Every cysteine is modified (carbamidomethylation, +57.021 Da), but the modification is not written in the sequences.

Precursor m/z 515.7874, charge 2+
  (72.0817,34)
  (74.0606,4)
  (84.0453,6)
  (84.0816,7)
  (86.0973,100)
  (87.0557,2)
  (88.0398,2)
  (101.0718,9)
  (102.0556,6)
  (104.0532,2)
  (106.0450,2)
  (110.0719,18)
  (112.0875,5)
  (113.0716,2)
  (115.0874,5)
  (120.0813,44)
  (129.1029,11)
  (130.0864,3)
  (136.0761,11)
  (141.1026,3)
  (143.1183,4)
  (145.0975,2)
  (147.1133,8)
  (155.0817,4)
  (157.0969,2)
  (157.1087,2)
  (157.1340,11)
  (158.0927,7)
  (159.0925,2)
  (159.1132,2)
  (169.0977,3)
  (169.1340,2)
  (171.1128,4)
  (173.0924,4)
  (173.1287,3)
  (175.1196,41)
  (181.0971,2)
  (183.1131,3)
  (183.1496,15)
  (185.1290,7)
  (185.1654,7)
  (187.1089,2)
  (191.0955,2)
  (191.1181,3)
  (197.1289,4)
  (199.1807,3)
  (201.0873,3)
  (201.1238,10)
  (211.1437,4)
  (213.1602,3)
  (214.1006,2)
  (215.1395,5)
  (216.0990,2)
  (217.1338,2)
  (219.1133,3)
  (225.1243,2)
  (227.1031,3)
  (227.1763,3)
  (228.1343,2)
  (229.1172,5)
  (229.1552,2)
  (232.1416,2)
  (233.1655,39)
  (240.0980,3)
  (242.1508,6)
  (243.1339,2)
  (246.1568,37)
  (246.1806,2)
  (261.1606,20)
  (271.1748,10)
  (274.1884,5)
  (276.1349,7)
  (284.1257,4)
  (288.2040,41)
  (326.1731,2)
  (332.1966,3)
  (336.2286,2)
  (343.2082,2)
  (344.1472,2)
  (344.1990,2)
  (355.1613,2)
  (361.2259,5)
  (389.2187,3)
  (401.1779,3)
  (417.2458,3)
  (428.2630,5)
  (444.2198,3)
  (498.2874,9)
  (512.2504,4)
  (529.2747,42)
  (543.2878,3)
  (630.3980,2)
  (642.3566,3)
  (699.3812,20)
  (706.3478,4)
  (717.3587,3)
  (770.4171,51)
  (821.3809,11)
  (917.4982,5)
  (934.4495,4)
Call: LFAGLPADAR
Est. probability: 0.99
Other possibilities: none close
Mods: none; Elemental formula: C47H75N13O13; Precursor error: -0.5 ppm; Explained intensity: 57%; Backbone bonds with an ion: 6 of 9; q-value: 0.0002; From protein: Imidazole glycerol phosphate synthase subunit HisH (hisH, A0ABY3ZDN6); Position in protein: 137-146; Species: Streptomyces rimosus; Observed mass: 1029.560 Da; Order taken from the database: L1-F2, P6-D8
Peak labels: immonium L/I = 86.0973, immonium D = 88.0398, immonium R-NH3 = 112.0875, immonium F = 120.0813, internal PA-CO = 141.1026, internal GL-CO = 143.1183, y1-H2O = 157.1087, y1-NH3 = 158.0927, internal PA = 169.0977, internal GL = 171.1128, y1 = 175.1196, internal LP-CO = 183.1496, internal FA-CO = 191.1181, internal LP = 211.1437, internal FA = 219.1133, a2 = 233.1655, internal AGL = 242.1508, y2 = 246.1568, b2 = 261.1606, internal FAG = 276.1349, internal PAD = 284.1257, b3 = 332.1966, internal PADA = 355.1613, a4 = 361.2259, b4 = 389.2187, y5-NH3 = 512.2504, y5 = 529.2747, y6 = 642.3566, y7 = 699.3812, y8 = 770.4171

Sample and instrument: Sample organism: Streptomyces rimosus subsp. rimosus. Sample details: material: cells. Peptides were produced with trypsin as the protease. Acquired on Q Exactive HF. Peaks come from MaxQuant's processed lists, in which most multiply charged fragments are given as 1+.